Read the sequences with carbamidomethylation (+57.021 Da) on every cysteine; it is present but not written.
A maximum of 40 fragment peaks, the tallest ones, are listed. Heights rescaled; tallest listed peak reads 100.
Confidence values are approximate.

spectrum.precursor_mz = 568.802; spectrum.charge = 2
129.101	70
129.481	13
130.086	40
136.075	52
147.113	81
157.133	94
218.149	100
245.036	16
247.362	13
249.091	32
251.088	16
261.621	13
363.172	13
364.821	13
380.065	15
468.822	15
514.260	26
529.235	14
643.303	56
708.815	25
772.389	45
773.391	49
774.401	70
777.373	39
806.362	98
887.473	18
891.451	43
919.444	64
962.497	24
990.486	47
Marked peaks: 129.101 (y1-18) | 130.086 (y1-17) | 136.075 (Imm-Y) | 147.113 (y1) | 218.149 (y2) | 514.260 (b4) | 643.303 (b5) | 806.362 (b6) | 891.451 (a7) | 919.444 (b7) | 962.497 (a8) | 990.486 (b8)
Hits:
  RLEDEYIAK (99%)
Elemental formula: C50H81N13O17 | Cleavages seen: 5 of 8 | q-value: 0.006 | Taxon: Caenorhabditis elegans | Stretches of unproven order: R1-D4

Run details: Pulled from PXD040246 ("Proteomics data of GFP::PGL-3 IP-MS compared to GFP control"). Biological source: Caenorhabditis elegans. The sample: material: embryos; treatment: heat stress (26 °C); extract: GFP-Trap immunoprecipitation. The proteins had been digested by trypsin. Instrument: Orbitrap Exploris 480 (fragmentation by HCD).